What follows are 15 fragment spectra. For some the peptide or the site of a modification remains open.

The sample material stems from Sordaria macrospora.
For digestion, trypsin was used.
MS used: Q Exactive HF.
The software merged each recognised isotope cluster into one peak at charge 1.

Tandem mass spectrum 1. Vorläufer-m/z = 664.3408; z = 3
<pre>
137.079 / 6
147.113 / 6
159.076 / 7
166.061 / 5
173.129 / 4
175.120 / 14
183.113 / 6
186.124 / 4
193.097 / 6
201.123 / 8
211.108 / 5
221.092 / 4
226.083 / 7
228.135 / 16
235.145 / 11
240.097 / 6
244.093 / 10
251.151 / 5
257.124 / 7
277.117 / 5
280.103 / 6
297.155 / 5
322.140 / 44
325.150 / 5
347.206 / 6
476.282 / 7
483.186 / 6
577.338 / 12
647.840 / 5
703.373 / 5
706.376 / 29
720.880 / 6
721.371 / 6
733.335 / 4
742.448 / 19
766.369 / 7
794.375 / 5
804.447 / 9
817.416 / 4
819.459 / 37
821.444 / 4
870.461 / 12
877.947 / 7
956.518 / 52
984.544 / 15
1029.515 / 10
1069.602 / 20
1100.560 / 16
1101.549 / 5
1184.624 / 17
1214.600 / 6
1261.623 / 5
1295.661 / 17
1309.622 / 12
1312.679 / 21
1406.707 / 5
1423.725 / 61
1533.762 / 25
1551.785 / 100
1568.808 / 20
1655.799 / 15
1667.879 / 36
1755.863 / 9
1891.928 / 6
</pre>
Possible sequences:
#1 TGYVQQQDLHLETTTVR via the M+2 peak	0.99
Peak labels: y_1 = 175.120; y_4 = 476.282; y_5 = 577.338; y_6 = 706.376; y_7 = 819.459; y_8 = 956.518; y_9 = 1069.602; y_10 = 1184.624; y_11 = 1312.679; y_12++ = 720.880; y_13 = 1568.808; y_14 = 1667.879; b_2 = 159.076; b_3 = 322.140; y_11-NH3 = 1295.661; y_11-H2O++ = 647.840; y_12-NH3 = 1423.725; y_13-NH3 = 1551.785; internal TV-CO = 173.129; internal TV-H2O = 183.113; internal GY-CO = 193.097; internal TV = 201.123; internal GY = 221.092; internal VQ = 228.135; internal QD = 244.093; internal LH = 251.151; internal QQ = 257.124

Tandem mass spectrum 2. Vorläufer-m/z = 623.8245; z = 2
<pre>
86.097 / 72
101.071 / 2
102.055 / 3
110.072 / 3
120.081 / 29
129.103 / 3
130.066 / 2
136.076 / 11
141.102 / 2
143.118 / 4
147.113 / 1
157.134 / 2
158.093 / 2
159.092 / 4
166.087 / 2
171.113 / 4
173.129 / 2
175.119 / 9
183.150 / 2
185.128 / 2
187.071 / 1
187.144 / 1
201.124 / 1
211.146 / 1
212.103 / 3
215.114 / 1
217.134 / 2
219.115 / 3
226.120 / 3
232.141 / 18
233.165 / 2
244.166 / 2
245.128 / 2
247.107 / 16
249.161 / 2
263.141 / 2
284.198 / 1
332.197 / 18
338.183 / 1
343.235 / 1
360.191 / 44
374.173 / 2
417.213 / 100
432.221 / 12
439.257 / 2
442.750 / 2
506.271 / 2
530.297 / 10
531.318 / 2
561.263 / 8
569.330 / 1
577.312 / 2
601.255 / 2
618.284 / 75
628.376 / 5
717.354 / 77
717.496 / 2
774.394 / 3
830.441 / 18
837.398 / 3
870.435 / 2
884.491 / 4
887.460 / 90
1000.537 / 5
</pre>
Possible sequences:
#1 [+27.9949]-AFIGIVGEAEGR	0.90
Peak labels: y_1 = 175.119; y_2 = 232.141; y_4 = 432.221; y_5 = 561.263; y_6 = 618.284; y_7 = 717.354; y_8 = 830.441; y_9 = 887.460; y_10 = 1000.537; b_2 = 247.107; b_3 = 360.191; b_4 = 417.213; b_5 = 530.297; y_1-NH3 = 158.093; y_2-NH3 = 215.114; y_6-NH3 = 601.255; y_9-NH3 = 870.435; a_2 = 219.115; a_3 = 332.197; internal IG-CO = 143.118; internal IG = 171.113; internal GE = 187.071; internal IGI = 284.198; immonium L/I = 86.097; immonium E = 102.055; immonium F = 120.081

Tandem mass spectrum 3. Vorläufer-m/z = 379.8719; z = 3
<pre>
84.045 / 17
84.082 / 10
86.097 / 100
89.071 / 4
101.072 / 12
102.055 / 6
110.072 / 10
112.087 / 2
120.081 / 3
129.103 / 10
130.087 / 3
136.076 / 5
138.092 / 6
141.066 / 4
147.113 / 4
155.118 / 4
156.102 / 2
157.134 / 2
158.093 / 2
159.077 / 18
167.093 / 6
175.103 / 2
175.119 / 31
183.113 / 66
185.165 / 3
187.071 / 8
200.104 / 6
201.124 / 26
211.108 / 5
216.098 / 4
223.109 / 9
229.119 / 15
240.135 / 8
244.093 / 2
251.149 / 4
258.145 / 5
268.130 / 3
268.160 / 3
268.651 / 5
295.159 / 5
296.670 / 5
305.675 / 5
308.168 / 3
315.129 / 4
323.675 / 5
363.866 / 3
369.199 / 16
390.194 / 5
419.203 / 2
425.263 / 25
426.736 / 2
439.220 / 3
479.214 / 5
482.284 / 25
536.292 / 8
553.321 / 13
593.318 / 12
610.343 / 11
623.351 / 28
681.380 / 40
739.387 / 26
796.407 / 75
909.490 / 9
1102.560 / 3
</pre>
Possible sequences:
#1 EVIDAQLH[+57.0215]R	0.90
Peak labels: y_1 = 175.119; y_2 = 369.199; y_3 = 482.284; y_4 = 610.343; y_4++ = 305.675; y_5 = 681.380; y_6 = 796.407; y_7 = 909.490; b_2 = 229.119; y_1-NH3 = 158.093; y_4-NH3 = 593.318; y_6-NH3++ = 390.194; b_2-H2O = 211.108; b_4-H2O = 439.220; a_1 = 102.055; a_2 = 201.124; internal DA-CO = 159.077; internal DA = 187.071; internal AQ = 200.104; internal DAQ = 315.129; immonium E-H2O = 84.045; immonium L/I = 86.097; immonium Q = 101.072; immonium H = 110.072; immonium R-NH3 = 112.087

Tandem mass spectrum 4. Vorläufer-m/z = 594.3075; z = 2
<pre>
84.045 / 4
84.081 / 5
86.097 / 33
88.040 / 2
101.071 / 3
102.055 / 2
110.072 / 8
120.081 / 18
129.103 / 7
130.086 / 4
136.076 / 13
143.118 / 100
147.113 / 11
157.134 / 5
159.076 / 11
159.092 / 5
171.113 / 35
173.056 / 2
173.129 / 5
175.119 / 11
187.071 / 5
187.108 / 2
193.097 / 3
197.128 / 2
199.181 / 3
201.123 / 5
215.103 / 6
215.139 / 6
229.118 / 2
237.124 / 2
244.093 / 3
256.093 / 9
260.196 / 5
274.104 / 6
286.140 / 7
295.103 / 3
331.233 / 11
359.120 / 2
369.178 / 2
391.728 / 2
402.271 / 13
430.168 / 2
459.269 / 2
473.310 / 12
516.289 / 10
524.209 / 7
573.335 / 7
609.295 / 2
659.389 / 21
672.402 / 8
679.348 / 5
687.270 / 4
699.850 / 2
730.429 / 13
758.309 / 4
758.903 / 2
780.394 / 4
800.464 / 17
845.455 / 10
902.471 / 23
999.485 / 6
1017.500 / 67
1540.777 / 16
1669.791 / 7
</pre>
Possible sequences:
#1 AVDGN[+0.9840]AWAAALK	0.99
Peak labels: y_1 = 147.113; y_2 = 260.196; y_3 = 331.233; y_4 = 402.271; y_5 = 473.310; y_6 = 659.389; y_7 = 730.429; y_8 = 845.455; y_9 = 902.471; y_10 = 1017.500; b_2 = 171.113; b_3 = 286.140; y_1-H2O = 129.103; y_1-NH3 = 130.086; y_10-H2O = 999.485; a_2 = 143.118; internal N[+0.9840]A-CO = 159.076; internal DG = 173.056; internal N[+0.9840]A = 187.071; internal VD-CO = 187.108; internal VD = 215.103; internal GN[+0.9840]A = 244.093; internal DGN[+0.9840]A = 359.120; immonium K-NH3 = 84.081; immonium L/I = 86.097; immonium D = 88.040; immonium W = 159.092

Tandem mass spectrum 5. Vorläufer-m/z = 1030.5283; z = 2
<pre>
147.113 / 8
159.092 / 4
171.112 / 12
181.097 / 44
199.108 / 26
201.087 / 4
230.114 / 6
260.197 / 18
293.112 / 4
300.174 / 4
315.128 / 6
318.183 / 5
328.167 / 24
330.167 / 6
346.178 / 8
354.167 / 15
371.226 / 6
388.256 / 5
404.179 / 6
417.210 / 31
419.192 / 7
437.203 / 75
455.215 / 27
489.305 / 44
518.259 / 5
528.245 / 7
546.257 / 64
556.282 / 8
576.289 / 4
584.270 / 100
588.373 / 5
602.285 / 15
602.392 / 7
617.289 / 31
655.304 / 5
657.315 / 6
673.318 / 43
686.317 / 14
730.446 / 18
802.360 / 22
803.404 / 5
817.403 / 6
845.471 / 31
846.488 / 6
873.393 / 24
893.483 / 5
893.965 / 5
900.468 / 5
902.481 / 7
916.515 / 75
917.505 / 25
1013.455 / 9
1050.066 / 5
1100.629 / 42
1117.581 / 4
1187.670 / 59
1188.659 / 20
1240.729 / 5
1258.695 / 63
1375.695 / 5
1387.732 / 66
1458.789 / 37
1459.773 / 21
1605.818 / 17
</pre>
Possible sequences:
#1 [+27.9949]-DIPTFAEASAIADQITQLK	0.90
Peak labels: y_1 = 147.113; y_2 = 260.197; y_3 = 388.256; y_4 = 489.305; y_5 = 602.392; y_6 = 730.446; y_7 = 845.471; y_8 = 916.515; y_10 = 1100.629; y_11 = 1187.670; y_12 = 1258.695; y_13 = 1387.732; y_14 = 1458.789; y_15 = 1605.818; y_17++ = 902.481; b_3 = 354.167; b_4 = 455.215; b_5 = 602.285; b_6 = 673.318; b_7 = 802.360; b_8 = 873.393; y_3-NH3 = 371.226; y_17-H2O++ = 893.483; y_17-NH3++ = 893.965; b_4-H2O = 437.203; b_5-H2O = 584.270; b_6-H2O = 655.304; b_10-H2O = 1013.455; internal PT-CO = 171.112; internal PT-H2O = 181.097; internal PT = 199.108; internal AE = 201.087; internal TQ = 230.114; internal ADQ = 315.128; internal PTF-H2O = 328.167; internal PTF = 346.178; internal PTFA = 417.210; internal FAEA = 419.192; internal PTFAE = 546.257; internal PTFAEA = 617.289

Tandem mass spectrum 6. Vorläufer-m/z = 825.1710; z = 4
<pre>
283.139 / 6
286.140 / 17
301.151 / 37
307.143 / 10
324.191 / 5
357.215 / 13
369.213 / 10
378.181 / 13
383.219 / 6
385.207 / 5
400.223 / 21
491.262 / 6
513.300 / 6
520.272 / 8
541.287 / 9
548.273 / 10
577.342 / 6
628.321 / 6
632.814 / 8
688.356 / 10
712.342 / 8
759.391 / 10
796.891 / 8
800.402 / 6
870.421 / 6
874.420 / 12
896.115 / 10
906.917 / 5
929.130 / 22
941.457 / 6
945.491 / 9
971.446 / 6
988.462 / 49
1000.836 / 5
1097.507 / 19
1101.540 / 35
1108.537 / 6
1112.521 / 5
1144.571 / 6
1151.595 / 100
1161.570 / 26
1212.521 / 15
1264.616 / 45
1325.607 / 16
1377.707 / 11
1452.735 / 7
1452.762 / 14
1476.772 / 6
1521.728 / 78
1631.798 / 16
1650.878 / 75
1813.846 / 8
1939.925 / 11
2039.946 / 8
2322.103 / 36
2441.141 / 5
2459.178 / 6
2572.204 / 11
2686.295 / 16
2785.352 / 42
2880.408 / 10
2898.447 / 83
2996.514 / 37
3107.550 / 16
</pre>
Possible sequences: no confident match

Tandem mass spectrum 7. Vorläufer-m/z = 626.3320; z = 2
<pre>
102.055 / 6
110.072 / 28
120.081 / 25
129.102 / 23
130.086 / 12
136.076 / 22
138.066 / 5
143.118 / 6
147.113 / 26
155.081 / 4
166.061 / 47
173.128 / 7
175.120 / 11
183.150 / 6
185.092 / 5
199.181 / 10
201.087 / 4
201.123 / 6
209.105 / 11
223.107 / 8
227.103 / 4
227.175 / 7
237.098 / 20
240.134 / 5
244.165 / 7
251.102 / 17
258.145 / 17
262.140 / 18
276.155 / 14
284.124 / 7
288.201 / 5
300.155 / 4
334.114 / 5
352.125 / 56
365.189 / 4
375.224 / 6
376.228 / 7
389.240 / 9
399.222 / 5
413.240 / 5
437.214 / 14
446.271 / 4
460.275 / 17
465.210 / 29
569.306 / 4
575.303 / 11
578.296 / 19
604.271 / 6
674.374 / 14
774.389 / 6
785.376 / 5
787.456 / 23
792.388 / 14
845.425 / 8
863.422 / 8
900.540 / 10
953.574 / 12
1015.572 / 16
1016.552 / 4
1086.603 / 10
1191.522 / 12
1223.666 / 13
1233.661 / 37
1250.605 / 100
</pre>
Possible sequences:
#1 [+27.9949]-HADILVDALEK	0.90
Peak labels: y_1 = 147.113; y_2 = 276.155; y_3 = 389.240; y_4 = 460.275; y_5 = 575.303; y_6 = 674.374; y_7 = 787.456; y_8 = 900.540; y_9 = 1015.572; y_10 = 1086.603; b_1 = 166.061; b_2 = 237.098; b_3 = 352.125; b_4 = 465.210; b_5 = 578.296; b_7 = 792.388; b_8 = 863.422; y_1-H2O = 129.102; y_1-NH3 = 130.086; y_2-H2O = 258.145; b_3-H2O = 334.114; a_1 = 138.066; a_2 = 209.105; a_4 = 437.214; internal IL-CO = 199.181; internal IL = 227.175; internal ADI = 300.155; internal LVDA = 399.222; internal ADIL = 413.240; immonium E = 102.055; immonium H = 110.072

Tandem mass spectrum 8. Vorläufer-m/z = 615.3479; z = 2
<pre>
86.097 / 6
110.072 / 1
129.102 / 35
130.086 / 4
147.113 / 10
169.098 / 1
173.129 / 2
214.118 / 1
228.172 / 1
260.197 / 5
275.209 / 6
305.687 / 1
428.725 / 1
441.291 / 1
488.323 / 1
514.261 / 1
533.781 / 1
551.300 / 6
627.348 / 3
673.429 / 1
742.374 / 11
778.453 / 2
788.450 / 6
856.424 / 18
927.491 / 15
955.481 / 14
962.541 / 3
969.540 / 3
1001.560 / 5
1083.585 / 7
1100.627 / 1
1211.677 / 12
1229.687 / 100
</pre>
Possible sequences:
#1 [+27.9949]-LRSEIDNVKK	0.60
#2 LRS[+27.9949]EIDNVKK	0.20
#3 something unlisted	0.20
The site of the modification is ambiguous.
Peak labels for the first candidate: y_1 = 147.113; y_2 = 275.209; y_4 = 488.323; b_4 = 514.261; b_5 = 627.348; b_6 = 742.374; b_7 = 856.424; b_8 = 955.481; b_9 = 1083.585; y_1-H2O = 129.102; y_1-NH3 = 130.086; b_9-NH3++ = 533.781; a_8 = 927.491; precursor = 1229.687; immonium L/I = 86.097

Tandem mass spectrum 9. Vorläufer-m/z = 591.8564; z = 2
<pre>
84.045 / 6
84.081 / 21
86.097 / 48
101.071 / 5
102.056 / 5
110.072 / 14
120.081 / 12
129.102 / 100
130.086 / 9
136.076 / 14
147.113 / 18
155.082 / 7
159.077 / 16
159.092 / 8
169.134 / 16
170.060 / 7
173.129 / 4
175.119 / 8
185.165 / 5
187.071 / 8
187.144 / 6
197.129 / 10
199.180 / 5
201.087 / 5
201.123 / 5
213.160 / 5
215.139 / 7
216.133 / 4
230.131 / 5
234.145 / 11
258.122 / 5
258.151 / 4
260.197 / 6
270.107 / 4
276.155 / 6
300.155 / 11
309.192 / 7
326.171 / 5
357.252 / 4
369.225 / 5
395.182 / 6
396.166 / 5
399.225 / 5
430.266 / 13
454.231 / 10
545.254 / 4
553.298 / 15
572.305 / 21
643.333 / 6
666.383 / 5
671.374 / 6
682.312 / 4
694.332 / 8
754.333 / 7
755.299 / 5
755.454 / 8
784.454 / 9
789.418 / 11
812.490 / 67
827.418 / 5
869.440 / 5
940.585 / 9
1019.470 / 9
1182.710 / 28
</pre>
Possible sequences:
#1 [+27.9949]-TLKPVEQVLK	0.25
#2 TLK[+27.9949]PVEQVLK	0.15
#3 something unlisted	0.60
The site of the modification is ambiguous.
Peak labels for the first candidate: y_1 = 147.113; y_2 = 260.197; y_7 = 812.490; y_8 = 940.585; y_1-H2O = 129.102; y_1-NH3 = 130.086; a_1 = 102.056; a_2 = 215.139; precursor = 1182.710; internal PVE = 326.171; internal PVEQ = 454.231; internal PVEQV = 553.298; internal PVEQVL = 666.383; immonium E-H2O = 84.045; immonium K-NH3 = 84.081; immonium L/I = 86.097; immonium Q = 101.071

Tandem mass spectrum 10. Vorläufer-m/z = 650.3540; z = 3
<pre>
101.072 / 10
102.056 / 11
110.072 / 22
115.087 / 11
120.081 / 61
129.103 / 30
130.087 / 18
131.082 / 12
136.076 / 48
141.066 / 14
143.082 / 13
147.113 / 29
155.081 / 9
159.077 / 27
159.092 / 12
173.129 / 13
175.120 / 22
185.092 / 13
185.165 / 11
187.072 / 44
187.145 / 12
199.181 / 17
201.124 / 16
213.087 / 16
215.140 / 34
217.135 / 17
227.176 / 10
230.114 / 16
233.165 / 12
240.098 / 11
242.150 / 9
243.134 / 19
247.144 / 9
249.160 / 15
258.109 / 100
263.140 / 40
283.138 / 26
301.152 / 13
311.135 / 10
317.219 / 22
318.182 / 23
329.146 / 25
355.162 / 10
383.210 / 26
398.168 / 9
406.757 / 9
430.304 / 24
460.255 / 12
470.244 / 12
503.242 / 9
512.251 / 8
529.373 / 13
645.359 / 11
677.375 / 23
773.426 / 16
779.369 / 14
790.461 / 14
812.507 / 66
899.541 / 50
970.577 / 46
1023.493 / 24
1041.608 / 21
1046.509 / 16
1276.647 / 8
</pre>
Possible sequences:
#1 QAHIGVALLN[+0.9840]GTQEDLIR	0.50
#2 something unlisted	0.50
Peak labels: y_1 = 175.120; y_5 = 645.359; y_6 = 773.426; y_9 = 1046.509; b_7 = 677.375; b_8 = 790.461; a_1 = 101.072; immonium E = 102.056; immonium H = 110.072

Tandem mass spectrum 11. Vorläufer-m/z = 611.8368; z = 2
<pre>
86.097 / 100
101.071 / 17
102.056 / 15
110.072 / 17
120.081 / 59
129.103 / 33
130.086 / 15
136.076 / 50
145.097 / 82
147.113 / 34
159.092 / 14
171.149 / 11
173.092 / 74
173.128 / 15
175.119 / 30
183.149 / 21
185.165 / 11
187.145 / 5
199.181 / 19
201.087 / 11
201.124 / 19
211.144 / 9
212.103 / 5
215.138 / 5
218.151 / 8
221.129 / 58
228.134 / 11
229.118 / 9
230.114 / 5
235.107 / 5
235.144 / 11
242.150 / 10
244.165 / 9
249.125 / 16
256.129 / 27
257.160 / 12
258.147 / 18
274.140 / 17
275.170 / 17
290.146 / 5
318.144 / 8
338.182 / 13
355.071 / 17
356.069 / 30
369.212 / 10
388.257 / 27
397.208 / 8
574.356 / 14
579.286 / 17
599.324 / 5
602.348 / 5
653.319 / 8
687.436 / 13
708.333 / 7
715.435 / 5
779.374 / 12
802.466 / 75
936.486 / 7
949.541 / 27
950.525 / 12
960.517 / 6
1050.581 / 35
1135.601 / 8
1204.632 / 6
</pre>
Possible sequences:
#1 TATFS[+27.9949]ISVLQK	0.60
#2 TATFSIS[+27.9949]VLQK	0.25
#3 something unlisted	0.15
The site of the modification is ambiguous.
Peak labels for the first candidate: y_1 = 147.113; y_2 = 275.170; y_3 = 388.257; y_5 = 574.356; y_6 = 687.436; y_7 = 802.466; y_8 = 949.541; y_9 = 1050.581; b_2 = 173.092; b_3 = 274.140; y_1-H2O = 129.103; y_1-NH3 = 130.086; y_2-H2O = 257.160; y_2-NH3 = 258.147; b_3-H2O = 256.129; a_2 = 145.097; internal IS-CO = 173.128; internal IS = 201.124; internal TF-CO = 221.129; internal S[+27.9949]I = 229.118; internal LQ = 242.150; internal TF = 249.125; immonium L/I = 86.097; immonium Q = 101.071; immonium F = 120.081

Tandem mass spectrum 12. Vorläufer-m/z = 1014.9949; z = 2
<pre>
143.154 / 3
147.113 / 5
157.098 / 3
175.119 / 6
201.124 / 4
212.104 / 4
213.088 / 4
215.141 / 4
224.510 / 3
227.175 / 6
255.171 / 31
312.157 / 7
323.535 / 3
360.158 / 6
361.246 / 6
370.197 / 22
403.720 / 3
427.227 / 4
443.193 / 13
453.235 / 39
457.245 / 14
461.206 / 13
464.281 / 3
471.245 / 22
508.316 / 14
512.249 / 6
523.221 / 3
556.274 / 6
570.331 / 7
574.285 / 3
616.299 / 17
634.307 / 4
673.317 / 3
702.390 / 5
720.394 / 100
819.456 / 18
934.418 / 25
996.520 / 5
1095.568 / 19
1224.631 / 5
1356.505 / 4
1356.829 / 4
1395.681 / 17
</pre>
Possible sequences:
#1 [+27.9949]-LIDTYGNEFEVPDFTIK	0.90
Peak labels: y_1 = 147.113; y_3 = 361.246; y_4 = 508.316; y_6 = 720.394; y_7 = 819.456; y_9 = 1095.568; y_10 = 1224.631; y_12 = 1395.681; b_2 = 255.171; b_3 = 370.197; b_4 = 471.245; b_5 = 634.307; b_8 = 934.418; y_6-H2O = 702.390; b_4-H2O = 453.235; b_5-H2O = 616.299; b_6-H2O = 673.317; a_2 = 227.175; internal PD = 213.088; internal TI = 215.141; internal VPD = 312.157; internal PDF = 360.158; internal PDFT = 461.206; internal PDFTI = 574.285

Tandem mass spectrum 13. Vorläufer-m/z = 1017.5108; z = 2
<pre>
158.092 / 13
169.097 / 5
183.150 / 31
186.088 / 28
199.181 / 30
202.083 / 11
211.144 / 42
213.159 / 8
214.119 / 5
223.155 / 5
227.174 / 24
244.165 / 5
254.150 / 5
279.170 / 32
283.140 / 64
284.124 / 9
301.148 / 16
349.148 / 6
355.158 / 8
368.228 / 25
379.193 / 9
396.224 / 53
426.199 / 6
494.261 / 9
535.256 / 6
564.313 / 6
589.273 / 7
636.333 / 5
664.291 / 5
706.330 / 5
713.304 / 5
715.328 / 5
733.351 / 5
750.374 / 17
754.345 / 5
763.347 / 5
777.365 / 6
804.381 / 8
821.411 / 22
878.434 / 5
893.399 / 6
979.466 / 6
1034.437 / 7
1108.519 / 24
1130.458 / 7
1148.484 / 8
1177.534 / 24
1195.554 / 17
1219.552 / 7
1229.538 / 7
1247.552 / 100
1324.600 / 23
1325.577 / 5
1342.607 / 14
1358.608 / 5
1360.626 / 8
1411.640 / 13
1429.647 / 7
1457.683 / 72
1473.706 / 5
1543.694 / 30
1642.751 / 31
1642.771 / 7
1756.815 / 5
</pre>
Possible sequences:
#1 NAPLPADAAGTESFSNVLLF	0.99
Peptide ends: one end was not made by the enzyme
Peak labels: y_2 = 279.170; b_2 = 186.088; b_3 = 283.140; b_4 = 396.224; b_6 = 564.313; b_8 = 750.374; b_9 = 821.411; b_10 = 878.434; b_11 = 979.466; b_12 = 1108.519; b_13 = 1195.554; b_14 = 1342.607; b_15 = 1429.647; b_16 = 1543.694; b_17 = 1642.771; b_4-NH3 = 379.193; b_8-NH3 = 733.351; b_9-NH3 = 804.381; b_13-H2O = 1177.534; b_14-H2O = 1324.600; b_14-NH3 = 1325.577; b_15-H2O = 1411.640; a_2 = 158.092; a_4 = 368.228; internal AP = 169.097; internal PL-CO = 183.150; internal LL-CO = 199.181; internal SN = 202.083; internal PL = 211.144; internal VL = 213.159; internal NV = 214.119; internal LL = 227.174; internal PAD = 284.124; internal SNV = 301.148; internal FSN = 349.148; internal PADA = 355.158; internal PADAA = 426.199; internal PLPAD = 494.261

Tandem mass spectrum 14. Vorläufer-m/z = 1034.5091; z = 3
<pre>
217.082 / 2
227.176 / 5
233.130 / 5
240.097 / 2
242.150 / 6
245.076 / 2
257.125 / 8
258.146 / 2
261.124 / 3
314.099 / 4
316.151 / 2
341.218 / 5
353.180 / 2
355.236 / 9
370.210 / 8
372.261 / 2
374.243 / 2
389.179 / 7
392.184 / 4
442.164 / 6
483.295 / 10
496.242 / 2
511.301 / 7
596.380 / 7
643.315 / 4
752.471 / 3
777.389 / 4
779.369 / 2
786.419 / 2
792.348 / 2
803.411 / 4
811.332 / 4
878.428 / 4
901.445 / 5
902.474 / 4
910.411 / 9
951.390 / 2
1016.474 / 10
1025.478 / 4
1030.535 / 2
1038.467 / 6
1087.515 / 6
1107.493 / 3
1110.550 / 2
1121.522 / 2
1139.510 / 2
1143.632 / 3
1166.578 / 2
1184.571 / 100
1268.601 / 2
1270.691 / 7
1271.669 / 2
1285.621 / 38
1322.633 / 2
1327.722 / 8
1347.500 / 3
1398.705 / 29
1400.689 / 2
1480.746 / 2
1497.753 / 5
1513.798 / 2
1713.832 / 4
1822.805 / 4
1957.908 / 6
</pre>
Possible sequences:
#1 ILQQLGVDYIDESEVLTPADDQFHVQK via the M+1 peak	0.85
#2 something unlisted	0.15
Peak labels: y_3 = 374.243; y_4 = 511.301; y_6 = 786.419; y_7 = 901.445; y_8 = 1016.474; y_9 = 1087.515; y_10 = 1184.571; y_11 = 1285.621; y_11++ = 643.315; y_12 = 1398.705; y_13 = 1497.753; y_15 = 1713.832; y_17 = 1957.908; b_2 = 227.176; b_3 = 355.236; b_4 = 483.295; b_5 = 596.380; b_7 = 752.471; b_10 = 1143.632; y_2-NH3 = 258.146; y_10-H2O = 1166.578; y_11-NH3 = 1268.601; y_13-NH3 = 1480.746; internal ES = 217.082; internal LQ = 242.150; internal DE = 245.076; internal QQ = 257.125; internal SEV = 316.151; internal LQQ = 370.210; internal DYI = 392.184

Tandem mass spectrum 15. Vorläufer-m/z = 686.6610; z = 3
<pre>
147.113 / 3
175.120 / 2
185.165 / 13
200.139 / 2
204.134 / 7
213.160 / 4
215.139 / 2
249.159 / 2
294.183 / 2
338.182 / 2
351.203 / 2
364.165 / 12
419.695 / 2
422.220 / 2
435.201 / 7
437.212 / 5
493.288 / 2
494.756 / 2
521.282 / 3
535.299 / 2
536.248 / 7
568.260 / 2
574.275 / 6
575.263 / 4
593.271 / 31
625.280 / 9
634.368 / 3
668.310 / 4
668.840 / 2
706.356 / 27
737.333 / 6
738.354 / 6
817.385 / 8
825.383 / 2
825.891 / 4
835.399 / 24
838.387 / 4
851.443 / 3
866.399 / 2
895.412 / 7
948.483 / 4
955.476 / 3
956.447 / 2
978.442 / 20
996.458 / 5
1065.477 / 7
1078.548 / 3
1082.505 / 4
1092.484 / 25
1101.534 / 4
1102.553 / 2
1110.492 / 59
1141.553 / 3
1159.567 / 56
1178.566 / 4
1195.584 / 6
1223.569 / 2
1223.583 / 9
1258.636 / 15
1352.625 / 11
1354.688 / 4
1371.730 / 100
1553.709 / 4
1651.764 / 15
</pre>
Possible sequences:
#1 [+27.9949]-TAVHHYTGTNIELGTAC[+57.0215]GK	0.90
Peak labels: y_1 = 147.113; y_2 = 204.134; y_3 = 364.165; y_4 = 435.201; y_5 = 536.248; y_6 = 593.271; y_7 = 706.356; y_8 = 835.399; y_9 = 948.483; b_4 = 437.212; b_5 = 574.275; b_6 = 737.333; b_7 = 838.387; b_7++ = 419.695; b_8 = 895.412; b_9 = 996.458; b_10 = 1110.492; b_11 = 1223.583; b_12 = 1352.625; b_18++ = 956.447; y_6-H2O = 575.263; y_8-H2O = 817.385; b_9-H2O = 978.442; b_10-H2O = 1092.484; b_12-NH3++ = 668.310; a_10 = 1082.505; a_11 = 1195.584